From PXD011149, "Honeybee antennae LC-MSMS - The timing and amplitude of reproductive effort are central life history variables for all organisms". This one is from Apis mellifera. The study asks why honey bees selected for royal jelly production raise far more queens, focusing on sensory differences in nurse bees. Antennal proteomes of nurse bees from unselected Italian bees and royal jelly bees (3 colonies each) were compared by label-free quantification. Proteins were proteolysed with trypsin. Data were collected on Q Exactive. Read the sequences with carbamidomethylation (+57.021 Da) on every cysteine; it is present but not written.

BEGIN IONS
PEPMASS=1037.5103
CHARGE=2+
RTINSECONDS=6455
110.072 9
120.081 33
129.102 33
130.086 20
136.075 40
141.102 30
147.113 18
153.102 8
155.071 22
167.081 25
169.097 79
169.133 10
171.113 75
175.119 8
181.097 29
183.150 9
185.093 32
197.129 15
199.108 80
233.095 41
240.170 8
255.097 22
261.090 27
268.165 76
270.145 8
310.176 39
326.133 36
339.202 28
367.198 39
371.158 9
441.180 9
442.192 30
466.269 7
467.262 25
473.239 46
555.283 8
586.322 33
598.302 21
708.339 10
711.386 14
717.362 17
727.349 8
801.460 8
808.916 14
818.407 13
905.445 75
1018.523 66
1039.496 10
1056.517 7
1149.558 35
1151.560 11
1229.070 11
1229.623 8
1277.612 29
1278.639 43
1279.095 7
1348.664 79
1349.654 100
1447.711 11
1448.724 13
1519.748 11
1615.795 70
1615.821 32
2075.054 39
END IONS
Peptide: EMPTPAVAQMLSTMLYYK, very strong, 99%
Modified residues: none
Calculated monoisotopic mass: 2072.9985 Da
Intensity explained: 49%
Backbone bonds with an ion: 14 of 17
Source protein: Proteasome subunit beta type-1 (411695, A0A7M7R821)
Protein positions: 105-122
Residues whose order the peaks leave open: E1-M2, P3-T4, P5-A6
Fragment assignments: 147.11 [y1]; 310.18 [y2]; 473.24 [y3]; 586.32 [y4]; 717.36 [y5]; 818.41 [y6]; 905.45 [y7]; 1018.52 [y8]; 1149.56 [y9]; 1277.61 [y10]; 1348.66 [y11]; 1447.71 [y12]; 1615.82 [y14]; 261.09 [b2]; 129.10 [y1-H2O]; 130.09 [y1-NH3]; 441.18 [b4-H2O]; 708.34 [b7-H2O]; 1151.56 [b11-H2O]; 233.10 [a2]; 268.17 [int(PAV)]; 270.15 [int(TPA)]; 339.20 [int(PAVA)]; 367.20 [int(PTPA)]; 467.26 [int(PAVAQ)]; 598.30 [int(PAVAQM)]; 136.08 [imm. Y]; 1448.72 [y12 isotope]